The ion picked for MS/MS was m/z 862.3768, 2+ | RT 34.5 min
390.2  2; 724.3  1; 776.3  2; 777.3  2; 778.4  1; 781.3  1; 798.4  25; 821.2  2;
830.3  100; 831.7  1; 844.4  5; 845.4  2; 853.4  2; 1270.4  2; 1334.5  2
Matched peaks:
1334.5 → y11
390.2 → b1
776.3 → b5
830.3 → y6-NH3
853.4 → prec-H2O²⁺
Matches: {"[TMT6plex]-C[Carbamidomethyl]PAM[Oxidation]ATYC[Carbamidomethyl]M[Oxidation]TTR": "weak"}
Measured neutral mass: 1722.739 Da

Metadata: Organism(s): Mus musculus. Sample conditions: strain: C57BL/6J background; material: hippocampus; time: postnatal day 20; extract: total proteome (phospho-enrichment flow-through), high-pH reversed-phase fraction; tmt mix: 5 control and 5 Ndr1/2 double knockout hippocampi; fraction: high-pH fraction 4. Protease: trypsin. Data were collected with CID fragmentation on Orbitrap Eclipse. MS2 resolution: low (0.5 m/z tolerance).